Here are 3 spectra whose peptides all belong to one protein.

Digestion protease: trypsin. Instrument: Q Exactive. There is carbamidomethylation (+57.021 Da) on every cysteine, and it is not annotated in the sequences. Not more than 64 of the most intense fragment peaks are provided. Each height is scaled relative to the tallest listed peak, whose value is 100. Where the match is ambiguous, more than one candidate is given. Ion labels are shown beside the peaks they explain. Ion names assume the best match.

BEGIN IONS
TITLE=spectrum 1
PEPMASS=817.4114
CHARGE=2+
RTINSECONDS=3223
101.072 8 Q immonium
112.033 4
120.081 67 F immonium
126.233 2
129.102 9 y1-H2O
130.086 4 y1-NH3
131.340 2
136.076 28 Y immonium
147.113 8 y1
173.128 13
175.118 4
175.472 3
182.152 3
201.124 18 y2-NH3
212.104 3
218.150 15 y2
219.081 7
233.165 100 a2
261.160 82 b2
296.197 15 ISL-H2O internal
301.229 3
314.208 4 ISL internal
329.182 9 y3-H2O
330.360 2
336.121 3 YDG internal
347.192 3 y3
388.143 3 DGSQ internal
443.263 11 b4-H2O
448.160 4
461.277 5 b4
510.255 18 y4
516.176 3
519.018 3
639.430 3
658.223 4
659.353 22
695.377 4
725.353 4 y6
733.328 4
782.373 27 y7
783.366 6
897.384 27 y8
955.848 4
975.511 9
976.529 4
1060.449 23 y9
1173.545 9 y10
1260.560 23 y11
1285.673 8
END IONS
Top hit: IFISLYDGSQYEAK
Match probability: 99%

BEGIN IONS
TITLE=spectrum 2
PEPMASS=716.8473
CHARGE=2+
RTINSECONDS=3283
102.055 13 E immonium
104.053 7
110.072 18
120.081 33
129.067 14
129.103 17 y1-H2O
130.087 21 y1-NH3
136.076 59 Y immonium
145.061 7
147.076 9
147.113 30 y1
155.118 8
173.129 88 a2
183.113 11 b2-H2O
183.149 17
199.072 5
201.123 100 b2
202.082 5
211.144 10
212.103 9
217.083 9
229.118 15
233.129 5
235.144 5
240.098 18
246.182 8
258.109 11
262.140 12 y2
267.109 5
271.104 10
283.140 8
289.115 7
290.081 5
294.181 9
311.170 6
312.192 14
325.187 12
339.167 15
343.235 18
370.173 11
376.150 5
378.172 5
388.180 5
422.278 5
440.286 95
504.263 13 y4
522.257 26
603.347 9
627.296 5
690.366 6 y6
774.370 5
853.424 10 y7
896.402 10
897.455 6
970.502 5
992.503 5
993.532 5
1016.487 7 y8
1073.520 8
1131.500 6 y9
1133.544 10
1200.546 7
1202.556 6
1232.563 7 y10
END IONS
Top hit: SLTDYYSVLEDK
Match probability: 99%

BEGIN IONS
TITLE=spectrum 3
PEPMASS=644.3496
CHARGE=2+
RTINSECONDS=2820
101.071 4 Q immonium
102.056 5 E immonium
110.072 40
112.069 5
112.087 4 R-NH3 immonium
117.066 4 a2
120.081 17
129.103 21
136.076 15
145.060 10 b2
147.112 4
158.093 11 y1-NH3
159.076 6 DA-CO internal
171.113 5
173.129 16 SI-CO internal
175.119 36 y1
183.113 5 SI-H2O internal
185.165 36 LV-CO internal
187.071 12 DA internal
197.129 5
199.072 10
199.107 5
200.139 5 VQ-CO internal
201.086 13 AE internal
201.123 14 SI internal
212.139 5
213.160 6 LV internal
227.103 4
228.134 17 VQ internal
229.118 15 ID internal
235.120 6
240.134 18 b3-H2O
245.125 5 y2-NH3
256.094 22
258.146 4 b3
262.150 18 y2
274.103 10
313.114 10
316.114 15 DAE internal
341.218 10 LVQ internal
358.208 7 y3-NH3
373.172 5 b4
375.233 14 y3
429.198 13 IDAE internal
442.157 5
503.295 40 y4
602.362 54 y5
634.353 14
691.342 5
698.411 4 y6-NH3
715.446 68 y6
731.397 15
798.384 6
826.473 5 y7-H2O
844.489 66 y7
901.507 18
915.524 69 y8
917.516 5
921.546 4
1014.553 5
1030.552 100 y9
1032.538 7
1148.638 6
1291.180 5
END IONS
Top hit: GSIDAELVQISR
Match probability: 99%

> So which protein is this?
Trypsin domain/PDZ (htrA-1, S5ZVP4, Treponema pedis).

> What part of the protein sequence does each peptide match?
IFISLYDGSQYEAK (145-158), GSIDAELVQISR (299-310), SLTDYYSVLEDK (375-386).

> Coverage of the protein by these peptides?
38 of 413 residues (9%).